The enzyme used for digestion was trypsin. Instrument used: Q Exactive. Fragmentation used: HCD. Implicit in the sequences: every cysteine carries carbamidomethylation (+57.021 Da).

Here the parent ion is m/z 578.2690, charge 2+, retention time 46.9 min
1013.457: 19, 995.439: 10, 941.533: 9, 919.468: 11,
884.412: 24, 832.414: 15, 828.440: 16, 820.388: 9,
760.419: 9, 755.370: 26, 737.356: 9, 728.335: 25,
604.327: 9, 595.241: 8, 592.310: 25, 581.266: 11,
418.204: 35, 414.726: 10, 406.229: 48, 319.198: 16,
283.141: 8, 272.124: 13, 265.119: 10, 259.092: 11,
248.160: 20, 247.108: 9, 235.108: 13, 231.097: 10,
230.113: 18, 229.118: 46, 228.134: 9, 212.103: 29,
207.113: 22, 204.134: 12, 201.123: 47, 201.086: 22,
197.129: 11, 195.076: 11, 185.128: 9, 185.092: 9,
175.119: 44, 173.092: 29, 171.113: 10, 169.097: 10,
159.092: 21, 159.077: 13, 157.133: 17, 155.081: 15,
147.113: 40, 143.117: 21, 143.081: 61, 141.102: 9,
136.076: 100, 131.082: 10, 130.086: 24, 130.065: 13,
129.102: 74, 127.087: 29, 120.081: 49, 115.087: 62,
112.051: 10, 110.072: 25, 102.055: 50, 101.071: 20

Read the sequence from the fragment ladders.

The precursor m/z of 578.2690 at charge 2+ translates to a neutral mass of 1154.523 Da.

In the y series, reading runs from the C-terminus and begins at water plus a proton (19.018):
y1 147.113: +128.095 = K
y2 248.160: +101.047 = T
y3 319.198: +71.038 = A
y4 406.229: +87.031 = S
y5 592.310: +186.081 = W
y6 755.370: +163.060 = Y
y7 884.412: +129.042 = E
y8 1013.457: +129.045 = E
Interval from the last y ion to the full peptide (MH+): 142.07 = possibly A + A

Reading from the N-terminal end, the b series starts at a proton (1.007):
b2 143.081: +142.074 = possibly A + A
b3 272.124: +129.043 = E

So far the sequence reads <142.074>EEYWSATK, with masses in place of the unread parts.

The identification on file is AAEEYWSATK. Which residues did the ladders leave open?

AA weighs 142.074, for the gap of 142.074.
The whole peptide comes to 1154.524 Da, against 1154.523 measured.

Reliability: near certain, 99%
Fragment annotation:
- 102.055: imm E
- 115.087: a2
- 129.102: y1-H2O
- 130.086: y1-NH3
- 136.076: imm Y
- 143.081: b2
- 147.113: y1
- 159.092: imm W
- 248.160: y2
- 272.124: b3
- 319.198: y3
- 406.229: y4
- 592.310: y5
- 737.356: y6-H2O
- 755.370: y6
- 884.412: y7
- 995.439: y8-H2O
- 1013.457: y8